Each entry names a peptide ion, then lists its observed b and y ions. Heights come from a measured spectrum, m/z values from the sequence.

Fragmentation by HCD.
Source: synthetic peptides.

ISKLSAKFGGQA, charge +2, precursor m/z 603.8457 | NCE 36
201.123;138[b2] 218.114;48[y2] 329.218;215[b3] 442.302;280[b4] 479.225;143[y5]
503.788;162[y10(2+)] 529.334;89[b5] 547.304;225[y11(2+)] 607.320;300[y6] 678.357;272[y7]
765.389;1000[y8] 878.473;713[y9] 1006.568;121[y10] 1093.600;112[y11]

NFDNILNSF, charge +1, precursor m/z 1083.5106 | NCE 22
262.119;32[b2] 367.161;21[y3] 377.146;33[b3] 480.245;74[y4] 491.188;239[b4]
593.329;62[y5] 604.273;1000[b5] 707.372;33[y6] 717.357;560[b6] 822.399;48[y7]
831.400;296[b7] 918.432;471[b8] 969.468;31[y8]

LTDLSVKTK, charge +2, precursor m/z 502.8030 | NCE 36
147.113;181[y1] 215.139;427[b2] 248.160;340[y2] 330.166;372[b3] 338.224;49[y6(2+)]
376.255;543[y3] 446.261;168[y8(2+)] 475.324;284[y4] 562.356;697[y5] 675.440;484[y6]
790.467;1000[y7] 858.493;46[b8] 891.515;656[y8]

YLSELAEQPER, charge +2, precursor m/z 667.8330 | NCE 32
175.119;100[y1] 277.155;323[b2] 304.162;11[y2] 329.661;2[y5(2+)] 364.187;79[b3]
401.214;304[y3] 421.722;14[y7(2+)] 493.229;54[b4] 529.273;237[y4] 606.313;15[b5]
658.315;284[y5] 677.350;6[b6] 729.353;604[y6] 806.393;3[b7] 842.437;365[y7]
934.452;2[b8] 971.479;171[y8] 1058.511;1000[y9] 1171.595;57[y10]

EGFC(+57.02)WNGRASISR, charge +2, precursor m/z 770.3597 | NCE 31
175.119;468[y1] 187.071;89[b2] 262.151;124[y2] 334.140;78[b3] 373.717;29[y7(2+)]
375.235;61[y3] 430.738;27[y8(2+)] 462.267;101[y4] 494.170;65[b4] 523.778;74[y9(2+)]
533.304;168[y5] 603.793;54[y10(2+)] 677.328;77[y11(2+)] 680.250;15[b5] 683.304;13[b12(2+)]
705.838;1000[y12(2+)] 860.470;19[y8] 1007.415;49[b8] 1046.549;17[y9] 1078.452;16[b9]
1165.484;41[b10] 1278.568;65[b11] 1365.600;141[b12]

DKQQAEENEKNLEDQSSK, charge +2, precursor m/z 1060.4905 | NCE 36
147.113;280[y1] 234.145;610[y2] 244.129;979[b2] 321.177;834[y3] 372.188;867[b3]
449.235;528[y4] 564.262;1000[y5] 693.305;642[y6] 806.389;356[y7] 920.432;852[y8]
1048.527;431[y9] 1177.570;284[y10] 1291.612;294[y11] 1620.735;253[y14]

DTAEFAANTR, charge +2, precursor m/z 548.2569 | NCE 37
175.119;136[y1] 217.082;239[b2] 266.646;5[y5(2+)] 276.167;83[y2] 288.119;101[b3]
340.180;14[y6(2+)] 390.210;123[y3] 417.162;65[b4] 461.247;416[y4] 532.284;726[y5]
564.230;6[b5] 679.352;1000[y6] 808.395;437[y7] 879.432;340[y8]

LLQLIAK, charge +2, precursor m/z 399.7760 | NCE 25
147.113;77[y1] 218.150;180[y2] 227.175;336[b2] 286.692;22[y5(2+)] 331.234;136[y3]
343.234;58[y6(2+)] 355.234;213[b3] 444.318;227[y4] 468.318;48[b4] 572.377;1000[y5]
581.402;6[b5] 652.439;2[b6] 685.461;443[y6]

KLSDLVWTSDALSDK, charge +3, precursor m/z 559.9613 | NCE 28
147.113;52[y1] 242.186;21[b2] 262.140;60[y2] 279.168;7[b5(2+)] 328.703;19[b6(2+)]
329.218;18[b3] 349.172;221[y3] 368.180;33[y7(2+)] 418.703;103[y8(2+)] 421.742;52[b7(2+)]
444.245;108[b4] 462.256;141[y4] 472.266;34[b8(2+)] 511.743;144[y9(2+)] 533.293;275[y5]
557.329;622[b5] 573.295;8[b10(2+)] 608.814;7[b11(2+)] 648.320;301[y6] 656.398;1000[b6]
665.356;11[b12(2+)] 675.333;9[y12(2+)] 735.352;758[y7] 836.400;701[y8] 842.477;212[b7]
943.525;32[b8] 1022.479;318[y9] 1121.547;4[y10] 1145.584;13[b10] 1216.621;14[b11]

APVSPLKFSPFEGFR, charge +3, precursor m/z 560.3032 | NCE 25
169.097;234[b2] 268.166;128[b3] 355.198;118[b4] 376.690;280[y6(2+)] 379.209;77[y3]
420.206;39[y7(2+)] 420.753;9[b8(2+)] 464.269;84[b9(2+)] 493.740;6[y8(2+)] 508.251;87[y4]
512.795;19[b10(2+)] 557.788;52[y9(2+)] 565.334;31[b6] 586.329;10[b11(2+)] 614.330;27[y10(2+)]
650.850;10[b12(2+)] 655.320;86[y5] 662.856;596[y11(2+)] 693.429;28[b7] 706.372;1000[y12(2+)]
752.373;293[y6] 755.906;664[y13(2+)] 804.433;106[y14(2+)] 839.405;84[y7] 927.530;91[b9]
986.473;103[y8] 1114.568;21[y9]